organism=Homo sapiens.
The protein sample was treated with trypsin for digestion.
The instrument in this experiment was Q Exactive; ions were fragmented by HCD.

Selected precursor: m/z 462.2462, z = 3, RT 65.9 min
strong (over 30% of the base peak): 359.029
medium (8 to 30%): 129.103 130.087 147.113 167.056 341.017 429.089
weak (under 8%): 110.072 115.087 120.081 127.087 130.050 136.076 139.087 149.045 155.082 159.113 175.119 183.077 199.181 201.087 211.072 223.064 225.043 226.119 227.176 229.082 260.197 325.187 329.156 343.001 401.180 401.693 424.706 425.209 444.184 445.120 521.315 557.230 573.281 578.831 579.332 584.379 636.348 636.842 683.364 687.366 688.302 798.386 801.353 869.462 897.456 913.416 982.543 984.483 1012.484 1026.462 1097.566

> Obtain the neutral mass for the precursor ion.
1383.717 Da [(m/z − 1.00728) × 3].

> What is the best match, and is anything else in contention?
[+42.0106]-ADDGRPFPQVIK
P(correct): 85%

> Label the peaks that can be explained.
  120.081 immonium F
  129.103 y1-H2O
  130.087 y1-NH3
  147.113 y1
  201.087 a2
  211.072 b2-H2O
  229.082 b2
  260.197 y2
  325.187 internal-PQV
  329.156 internal-DGR
  401.180 b7^2+
  444.184 internal-DDGR
  521.315 y9^2+
  557.230 b5
  578.831 y10^2+
  579.332 y10^2+ isotope
  584.379 y5
  636.348 y11^2+
  801.353 b7
  1026.462 b9

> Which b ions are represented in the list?
b2, b5, b7 and b9.